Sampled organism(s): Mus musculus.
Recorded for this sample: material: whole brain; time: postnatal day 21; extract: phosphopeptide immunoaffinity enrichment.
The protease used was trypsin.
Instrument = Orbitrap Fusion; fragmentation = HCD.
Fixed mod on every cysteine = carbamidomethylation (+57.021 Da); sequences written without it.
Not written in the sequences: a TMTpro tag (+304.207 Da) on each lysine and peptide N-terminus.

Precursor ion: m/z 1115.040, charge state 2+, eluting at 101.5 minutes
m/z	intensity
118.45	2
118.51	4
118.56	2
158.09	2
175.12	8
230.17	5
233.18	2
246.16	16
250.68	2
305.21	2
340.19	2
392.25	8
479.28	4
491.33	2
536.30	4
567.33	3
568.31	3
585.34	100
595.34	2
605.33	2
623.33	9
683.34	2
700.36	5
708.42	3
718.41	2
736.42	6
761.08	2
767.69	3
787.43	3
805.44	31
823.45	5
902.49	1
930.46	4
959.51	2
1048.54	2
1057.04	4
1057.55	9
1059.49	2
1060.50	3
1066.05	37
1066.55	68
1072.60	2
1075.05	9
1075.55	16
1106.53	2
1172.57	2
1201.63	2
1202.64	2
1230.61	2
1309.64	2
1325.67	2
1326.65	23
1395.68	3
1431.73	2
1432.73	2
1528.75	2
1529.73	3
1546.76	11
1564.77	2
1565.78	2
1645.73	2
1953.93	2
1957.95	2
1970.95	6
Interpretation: SSGSLS[+79.9663]PGLETEDPLEAR (confidence 99%)
Chemical formula: C84[13C]7H151N22[15N]2O38P
Monoisotopic mass: 2228.0534 Da
Intensity explained: 80%
Bonds covered: 13 of 17
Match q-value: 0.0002
Source protein: 182 kDa tankyrase-1-binding protein (Tnks1bp1, P58871)
Protein positions: 1370-1387
Protein's organism: Mus musculus
Order taken from the database: P7-G8, T11-E12, P14-E16
Interpreted peaks: 158.09 [y1-NH3] | 175.12 [y1] | 246.16 [y2] | 305.21 [cleaved tag] | 340.19 [internal PLE] | 392.25 [b1] | 479.28 [b2] | 536.30 [b3] | 567.33 [y5-H2O] | 568.31 [y5-NH3] | 585.34 [y5] | 595.34 [a4] | 605.33 [b4-H2O] | 623.33 [b4] | 683.34 [y6-NH3] | 700.36 [y6] | 708.42 [a5] | 718.41 [b5-H2O] | 736.42 [b5] | 805.44 [b6-H3PO4] | 902.49 [b7-H3PO4] | 930.46 [y8] | 959.51 [b8-H3PO4] | 1059.49 [y9] | 1060.50 [y9 iso1] | 1066.05 [precursor-H3PO4^2+] | 1066.55 [precursor-H3PO4^2+ iso1] | 1072.60 [b9-H3PO4] | 1106.53 [precursor-NH3^2+] | 1172.57 [y10] | 1201.63 [b10-H3PO4] | 1202.64 [b10-H3PO4 iso1] | 1326.65 [y12] | 1395.68 [y13-H3PO4] | 1431.73 [b12-H3PO4] | 1432.73 [b12-H3PO4 iso1] | 1546.76 [b13-H3PO4]